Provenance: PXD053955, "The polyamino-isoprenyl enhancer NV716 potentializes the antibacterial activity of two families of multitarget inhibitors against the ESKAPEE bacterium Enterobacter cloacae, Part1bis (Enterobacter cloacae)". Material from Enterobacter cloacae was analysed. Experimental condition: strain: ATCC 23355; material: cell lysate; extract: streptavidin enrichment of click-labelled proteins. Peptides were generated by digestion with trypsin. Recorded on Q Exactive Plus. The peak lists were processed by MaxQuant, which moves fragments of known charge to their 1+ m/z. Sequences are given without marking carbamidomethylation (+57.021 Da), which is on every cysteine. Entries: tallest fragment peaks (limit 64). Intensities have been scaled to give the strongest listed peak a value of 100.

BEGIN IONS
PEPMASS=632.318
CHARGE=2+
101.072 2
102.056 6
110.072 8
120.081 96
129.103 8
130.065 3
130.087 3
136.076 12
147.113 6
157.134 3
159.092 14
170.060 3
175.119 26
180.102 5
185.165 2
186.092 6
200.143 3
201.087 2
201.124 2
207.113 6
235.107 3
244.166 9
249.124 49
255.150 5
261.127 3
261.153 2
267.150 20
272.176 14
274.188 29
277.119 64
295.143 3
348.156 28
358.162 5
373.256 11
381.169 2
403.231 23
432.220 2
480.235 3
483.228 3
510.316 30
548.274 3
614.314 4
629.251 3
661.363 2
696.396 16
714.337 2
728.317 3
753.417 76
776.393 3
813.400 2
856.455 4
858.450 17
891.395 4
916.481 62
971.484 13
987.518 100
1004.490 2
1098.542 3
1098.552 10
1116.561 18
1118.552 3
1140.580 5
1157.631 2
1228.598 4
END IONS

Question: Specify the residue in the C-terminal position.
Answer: R, arginine.

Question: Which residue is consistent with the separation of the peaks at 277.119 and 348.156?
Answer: Observed difference: 71.037. Matching residue: alanine (A). Residue mass: 71.037.

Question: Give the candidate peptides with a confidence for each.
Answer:
1. FEAYGWHVVR, 0.99

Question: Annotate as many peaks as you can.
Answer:
Imm-E	102.056
Imm-H	110.072
Imm-F	120.081
Imm-Y	136.076
Imm-W	159.092
y1	175.119
EA internal	201.087
AY-CO internal	207.113
AY internal	235.107
a2	249.124
y2	274.188
b2	277.119
b3	348.156
y3	373.256
GWH internal	381.169
GWHV internal	480.235
y4	510.316
y5	696.396
y6	753.417
y7	916.481
y8	987.518
y9-H2O	1098.552
y9	1116.561

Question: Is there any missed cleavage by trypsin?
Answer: None present.